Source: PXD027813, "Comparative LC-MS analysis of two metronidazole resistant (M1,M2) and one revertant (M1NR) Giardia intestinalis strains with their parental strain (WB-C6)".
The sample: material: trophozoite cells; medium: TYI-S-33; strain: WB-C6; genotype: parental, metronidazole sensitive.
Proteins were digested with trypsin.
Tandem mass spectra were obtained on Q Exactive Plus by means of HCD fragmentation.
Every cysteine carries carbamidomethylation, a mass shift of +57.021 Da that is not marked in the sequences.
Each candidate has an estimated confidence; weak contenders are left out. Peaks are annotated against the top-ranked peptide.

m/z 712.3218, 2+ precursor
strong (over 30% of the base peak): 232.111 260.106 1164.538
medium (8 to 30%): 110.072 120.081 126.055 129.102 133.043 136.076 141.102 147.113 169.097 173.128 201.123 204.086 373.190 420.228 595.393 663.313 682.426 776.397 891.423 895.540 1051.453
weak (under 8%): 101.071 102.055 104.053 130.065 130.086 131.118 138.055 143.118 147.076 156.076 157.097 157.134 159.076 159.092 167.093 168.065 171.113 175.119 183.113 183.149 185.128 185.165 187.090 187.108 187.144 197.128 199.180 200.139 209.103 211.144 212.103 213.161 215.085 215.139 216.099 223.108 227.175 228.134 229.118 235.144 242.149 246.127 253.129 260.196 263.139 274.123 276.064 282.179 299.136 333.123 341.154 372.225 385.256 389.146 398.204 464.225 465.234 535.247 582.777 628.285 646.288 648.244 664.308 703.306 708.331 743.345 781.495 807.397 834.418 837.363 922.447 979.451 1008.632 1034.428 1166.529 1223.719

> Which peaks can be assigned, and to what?
147.113: y1 +K, 260.196: y2 +I, 420.228: y3 +C, 663.313: y5 +QD, 776.397: y6 +I, 891.423: y7 +D, 1051.453: y8 +C, 1164.538: y9 +L, 582.777: y9(2+), 260.106: b2 +CV, 373.190: b3 +L, 648.244: b5 +CD, 129.102: y1-18, 130.086: y1-17, 646.288: y5-17, 1034.428: y8-17, 133.043: a1, 232.111: a2, 185.165: int(VL-28), 213.161: int(VL), 229.118: int(DI), 242.149: int(IQ), 246.127: int(LC-28), 274.123: int(LC), 276.064: int(CD), 389.146: int(LCD), 101.071: immonium Q

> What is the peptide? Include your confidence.
CVLCDIQDCIK
Assignment confidence: secure, 99%
Not ruled out: none in contention
Another precursor seems to contribute: VTGGTLNVSPLPIR (2+), giving 175.119: y1, 201.123: b2, 385.256: y3, 595.393: y5, 682.426: y6, 781.495: y7, 895.540: y8